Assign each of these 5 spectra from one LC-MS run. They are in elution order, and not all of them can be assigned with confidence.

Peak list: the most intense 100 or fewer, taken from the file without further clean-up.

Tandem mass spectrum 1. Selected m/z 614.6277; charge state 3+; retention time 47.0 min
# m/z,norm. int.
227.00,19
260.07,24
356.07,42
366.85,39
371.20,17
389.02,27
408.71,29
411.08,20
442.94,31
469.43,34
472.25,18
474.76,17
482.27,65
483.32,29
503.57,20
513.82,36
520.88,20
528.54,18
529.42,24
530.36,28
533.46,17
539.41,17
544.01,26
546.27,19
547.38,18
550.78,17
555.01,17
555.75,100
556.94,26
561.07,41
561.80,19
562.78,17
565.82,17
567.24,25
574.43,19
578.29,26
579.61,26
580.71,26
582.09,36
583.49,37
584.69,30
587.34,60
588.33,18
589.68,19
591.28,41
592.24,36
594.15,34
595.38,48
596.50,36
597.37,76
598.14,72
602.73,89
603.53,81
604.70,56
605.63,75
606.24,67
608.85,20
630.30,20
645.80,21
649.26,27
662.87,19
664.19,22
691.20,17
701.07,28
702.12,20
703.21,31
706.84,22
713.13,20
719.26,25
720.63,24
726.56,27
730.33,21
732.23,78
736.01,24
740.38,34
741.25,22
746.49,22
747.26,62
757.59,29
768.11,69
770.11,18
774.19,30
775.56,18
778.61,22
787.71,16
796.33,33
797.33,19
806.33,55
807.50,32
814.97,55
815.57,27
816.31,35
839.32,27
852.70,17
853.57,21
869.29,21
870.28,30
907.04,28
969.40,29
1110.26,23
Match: unassigned
Measured neutral mass: 1840.861 Da

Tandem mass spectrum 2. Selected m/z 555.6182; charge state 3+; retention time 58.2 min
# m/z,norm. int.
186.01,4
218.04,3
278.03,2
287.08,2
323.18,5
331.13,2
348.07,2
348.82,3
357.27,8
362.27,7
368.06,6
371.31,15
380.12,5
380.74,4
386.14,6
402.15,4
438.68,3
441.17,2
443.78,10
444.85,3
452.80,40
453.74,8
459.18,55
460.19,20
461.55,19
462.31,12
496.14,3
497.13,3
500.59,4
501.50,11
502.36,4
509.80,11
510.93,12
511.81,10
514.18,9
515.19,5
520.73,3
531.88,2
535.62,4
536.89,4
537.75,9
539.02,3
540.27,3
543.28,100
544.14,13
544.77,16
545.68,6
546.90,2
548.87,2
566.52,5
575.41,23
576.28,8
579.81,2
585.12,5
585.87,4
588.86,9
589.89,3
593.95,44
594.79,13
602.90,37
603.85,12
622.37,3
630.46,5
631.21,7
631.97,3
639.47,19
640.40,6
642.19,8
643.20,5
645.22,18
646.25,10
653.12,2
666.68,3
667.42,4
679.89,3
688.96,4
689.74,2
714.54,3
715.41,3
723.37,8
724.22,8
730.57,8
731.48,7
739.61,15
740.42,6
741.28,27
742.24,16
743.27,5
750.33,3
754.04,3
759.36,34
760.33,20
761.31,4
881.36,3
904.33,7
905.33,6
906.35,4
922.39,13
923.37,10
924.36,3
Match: GQTVQQVYN(deam)SVGALAK with an M+1 precursor, medium; or GQTVQQ(deam)VYN(deam)SVGALAK, very low
Measured neutral mass: 1663.833 Da (M+1 peak)
Annotated peaks (first sequence): 459.18 y5+ | 452.80 b8++ | 602.90 b11++ | 759.36 b15++ | 741.28 b7+ | 460.19 y5+ isotope | 645.22 y7+ | 544.77 b10-H2O++ | 742.24 b7+ isotope | 443.78 b8-H2O++ | 514.18 b5+ | 723.37 b7-H2O+ | 642.19 b6+ | 904.33 b8+ | 386.14 b4+ | 186.01 b2+ | 402.15 y4+ | 218.04 y2+ | 331.13 y3+ | 287.08 b3+

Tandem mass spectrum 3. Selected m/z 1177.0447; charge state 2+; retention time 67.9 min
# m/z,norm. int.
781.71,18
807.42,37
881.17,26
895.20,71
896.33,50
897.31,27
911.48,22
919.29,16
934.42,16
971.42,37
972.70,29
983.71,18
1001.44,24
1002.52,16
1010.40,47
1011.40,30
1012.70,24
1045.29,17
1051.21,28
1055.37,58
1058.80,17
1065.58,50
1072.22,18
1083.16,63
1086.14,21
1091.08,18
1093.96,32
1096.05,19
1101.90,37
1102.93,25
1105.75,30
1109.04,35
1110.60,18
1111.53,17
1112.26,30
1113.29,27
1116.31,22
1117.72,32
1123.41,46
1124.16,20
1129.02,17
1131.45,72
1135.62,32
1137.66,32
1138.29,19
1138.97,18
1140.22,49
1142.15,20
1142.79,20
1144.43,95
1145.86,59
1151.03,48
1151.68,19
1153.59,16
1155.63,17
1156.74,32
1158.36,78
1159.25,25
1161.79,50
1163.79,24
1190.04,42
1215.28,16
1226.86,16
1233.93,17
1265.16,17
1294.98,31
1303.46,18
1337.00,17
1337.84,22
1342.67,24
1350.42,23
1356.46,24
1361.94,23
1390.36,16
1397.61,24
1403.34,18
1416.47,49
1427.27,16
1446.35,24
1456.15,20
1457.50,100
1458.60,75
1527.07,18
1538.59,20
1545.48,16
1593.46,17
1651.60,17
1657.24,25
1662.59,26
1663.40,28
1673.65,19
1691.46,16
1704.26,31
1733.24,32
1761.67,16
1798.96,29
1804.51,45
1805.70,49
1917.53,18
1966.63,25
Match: ILAHLTGTEFMQDPDEEFMK with an M+1 precursor, very low
Measured neutral mass: 2352.075 Da (M+1 peak)
Annotated peaks: 1457.50 b13+ | 1458.60 b13+ isotope | 895.20 y7+ | 896.33 y7+ isotope | 1805.70 y15+ isotope | 1416.47 y11+ | 1010.40 y8+ | 1804.51 y15+ | 807.42 b8+ | 1011.40 y8+ isotope | 1342.67 b12+ | 1138.29 y9+ | 1917.53 y16+ | 1651.60 b15-H2O+ | 1545.48 y12+

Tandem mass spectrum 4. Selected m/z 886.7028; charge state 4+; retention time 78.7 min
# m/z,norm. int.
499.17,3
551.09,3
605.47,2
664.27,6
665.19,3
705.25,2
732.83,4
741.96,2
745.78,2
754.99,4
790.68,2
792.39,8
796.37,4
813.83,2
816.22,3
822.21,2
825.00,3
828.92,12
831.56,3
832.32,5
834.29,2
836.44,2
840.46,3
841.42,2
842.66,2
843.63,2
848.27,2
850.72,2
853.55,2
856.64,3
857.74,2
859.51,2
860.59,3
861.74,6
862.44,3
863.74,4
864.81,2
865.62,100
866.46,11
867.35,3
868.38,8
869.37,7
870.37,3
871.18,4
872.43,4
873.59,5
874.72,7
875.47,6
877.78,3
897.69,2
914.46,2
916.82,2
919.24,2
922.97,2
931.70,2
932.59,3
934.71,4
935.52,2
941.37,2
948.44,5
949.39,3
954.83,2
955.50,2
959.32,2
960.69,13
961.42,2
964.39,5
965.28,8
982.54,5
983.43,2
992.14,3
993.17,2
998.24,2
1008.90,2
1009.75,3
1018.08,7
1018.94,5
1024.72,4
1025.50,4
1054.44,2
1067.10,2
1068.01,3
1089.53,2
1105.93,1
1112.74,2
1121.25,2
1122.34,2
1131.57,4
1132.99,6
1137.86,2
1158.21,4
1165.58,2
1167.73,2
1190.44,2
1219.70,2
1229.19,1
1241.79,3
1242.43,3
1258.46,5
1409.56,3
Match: QSKPVTTPEEIAQVATISAN(deam)GDKDIGNIISDAMK with an M+1 precursor, fairly high
Mods: deamidation on N20 | Matched intensity: 34% | Measured neutral mass: 3542.782 Da (M+1 peak)
Annotated peaks: 865.62 b25+++ | 960.69 b28+++ | 1018.08 y20++ | 664.27 y6+ | 948.44 y9+ | 982.54 y19++ | 1131.57 y22++ | 949.39 y9+ isotope | 665.19 y6+ isotope

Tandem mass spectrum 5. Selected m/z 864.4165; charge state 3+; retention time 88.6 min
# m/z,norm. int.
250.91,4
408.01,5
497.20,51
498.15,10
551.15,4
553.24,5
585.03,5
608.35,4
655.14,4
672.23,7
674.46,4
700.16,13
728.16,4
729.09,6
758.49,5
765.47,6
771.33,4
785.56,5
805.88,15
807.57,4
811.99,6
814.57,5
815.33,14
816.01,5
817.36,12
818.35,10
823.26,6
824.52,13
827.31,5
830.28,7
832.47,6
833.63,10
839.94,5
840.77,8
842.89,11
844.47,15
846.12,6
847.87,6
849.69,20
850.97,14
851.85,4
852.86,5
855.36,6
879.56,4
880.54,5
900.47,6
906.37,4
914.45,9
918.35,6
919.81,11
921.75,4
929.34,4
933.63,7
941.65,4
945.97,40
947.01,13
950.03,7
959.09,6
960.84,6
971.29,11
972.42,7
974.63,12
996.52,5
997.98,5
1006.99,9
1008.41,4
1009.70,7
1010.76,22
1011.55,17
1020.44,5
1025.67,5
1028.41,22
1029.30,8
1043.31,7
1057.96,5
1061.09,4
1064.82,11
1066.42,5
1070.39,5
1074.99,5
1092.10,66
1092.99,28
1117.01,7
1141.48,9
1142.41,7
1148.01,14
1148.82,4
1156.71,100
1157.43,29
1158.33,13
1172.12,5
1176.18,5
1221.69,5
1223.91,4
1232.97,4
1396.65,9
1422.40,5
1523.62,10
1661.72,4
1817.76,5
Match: FMEYEM(ox)DLTFVGVVGMLDPPRK with an M+1 precursor, very low
Measured neutral mass: 2590.228 Da (M+1 peak)
Annotated peaks: 1156.71 y20++ | 1092.10 y19++ | 497.20 y4+ | 945.97 y17++ | 1010.76 y18++ | 805.88 y15-H2O++ | 1148.01 y20-H2O++ or y20-NH3++ | 815.33 y15++ or y21+++ | 700.16 b5+ | 498.15 y4+ isotope | 933.63 b16++ | 553.24 b4-H2O+ | 758.49 y14++ | 585.03 y11++

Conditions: The peptides result from digestion with trypsin. Method used for fragmentation: CID. Fragment m/z values are accurate only to about 0.5.